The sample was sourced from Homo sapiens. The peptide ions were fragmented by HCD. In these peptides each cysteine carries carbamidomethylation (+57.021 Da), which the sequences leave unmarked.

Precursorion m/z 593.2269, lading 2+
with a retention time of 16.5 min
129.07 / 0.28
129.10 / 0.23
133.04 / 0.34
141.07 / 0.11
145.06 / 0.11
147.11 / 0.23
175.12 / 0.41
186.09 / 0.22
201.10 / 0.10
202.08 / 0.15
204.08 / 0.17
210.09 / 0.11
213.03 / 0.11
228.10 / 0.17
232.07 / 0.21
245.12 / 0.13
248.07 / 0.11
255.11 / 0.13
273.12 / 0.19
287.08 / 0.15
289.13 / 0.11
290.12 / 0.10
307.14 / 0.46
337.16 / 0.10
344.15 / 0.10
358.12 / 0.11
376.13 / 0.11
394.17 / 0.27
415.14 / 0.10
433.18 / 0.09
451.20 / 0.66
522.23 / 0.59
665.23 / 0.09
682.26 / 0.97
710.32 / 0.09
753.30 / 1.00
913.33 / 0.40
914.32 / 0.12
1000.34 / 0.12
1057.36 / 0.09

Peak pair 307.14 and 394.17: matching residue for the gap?
A residue mass of 87.03, that of serine (S), matches the observed gap of 87.03.

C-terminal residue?
Lysine, written K.

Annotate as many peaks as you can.
y7 753.30, y6 682.26, y4 451.20, y5 522.23, y2 307.14, y8 913.33, immonium C(cam) 133.04, b2 129.07, y3 394.17, y1-H2O 129.10, y1 147.11, b3 186.09, int(CA) 232.07, b4 273.12, int(CA-CO) 204.08, int(GGS) 202.08, a4 245.12, b4-H2O 255.11, int(GSCA) 376.13, y2-H2O 289.13, int(SC) 248.07, int(GS) 145.06, b5-H2O 415.14, y2-NH3 290.12, y4-H2O 433.18, y6-NH3 665.23

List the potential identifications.
1. AGGSCACAGSCK, 99%

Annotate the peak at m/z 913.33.
The peak at m/z 913.33 comes from y8, that is, the last 8 residues (CACAGSCK), charge 1+.